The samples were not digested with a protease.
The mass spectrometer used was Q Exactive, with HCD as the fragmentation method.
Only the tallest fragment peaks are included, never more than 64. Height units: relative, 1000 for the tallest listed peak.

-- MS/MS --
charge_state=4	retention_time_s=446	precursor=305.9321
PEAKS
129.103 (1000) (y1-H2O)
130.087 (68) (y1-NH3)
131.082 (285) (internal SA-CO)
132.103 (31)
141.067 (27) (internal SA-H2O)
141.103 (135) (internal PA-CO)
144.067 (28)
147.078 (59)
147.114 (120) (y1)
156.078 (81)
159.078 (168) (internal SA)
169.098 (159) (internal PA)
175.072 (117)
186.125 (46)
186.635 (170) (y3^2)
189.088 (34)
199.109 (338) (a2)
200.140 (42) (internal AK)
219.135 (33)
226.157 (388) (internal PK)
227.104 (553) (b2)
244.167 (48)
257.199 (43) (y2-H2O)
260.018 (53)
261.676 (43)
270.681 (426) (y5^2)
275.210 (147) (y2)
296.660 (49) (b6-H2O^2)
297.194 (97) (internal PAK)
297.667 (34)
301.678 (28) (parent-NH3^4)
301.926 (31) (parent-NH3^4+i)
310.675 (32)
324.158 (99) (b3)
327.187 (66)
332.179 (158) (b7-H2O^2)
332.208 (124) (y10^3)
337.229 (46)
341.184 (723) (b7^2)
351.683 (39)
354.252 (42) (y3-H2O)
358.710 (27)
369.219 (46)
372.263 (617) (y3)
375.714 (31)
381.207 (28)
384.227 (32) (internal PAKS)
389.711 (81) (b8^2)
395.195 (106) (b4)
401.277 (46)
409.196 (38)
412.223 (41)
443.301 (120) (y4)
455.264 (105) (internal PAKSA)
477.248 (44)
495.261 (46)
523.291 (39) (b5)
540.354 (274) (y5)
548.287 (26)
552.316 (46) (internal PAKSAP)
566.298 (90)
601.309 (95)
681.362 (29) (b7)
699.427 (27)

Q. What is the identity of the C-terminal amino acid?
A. Lysine, i.e. K.

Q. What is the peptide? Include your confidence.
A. PEPAKSAPAPKK 0.99

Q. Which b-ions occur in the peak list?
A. b2, b3, b4, b5, b7 and b8.

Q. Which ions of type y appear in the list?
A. y1, y2, y3, y4, y5 and y10.

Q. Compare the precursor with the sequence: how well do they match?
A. Referenced to the computed m/z of 305.9304, the error is +5.6 ppm.

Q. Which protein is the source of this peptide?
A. Histone H2B type 1-J (H2BC11, P06899), residues 2 to 13 (not unique: other genes encoding it, 4).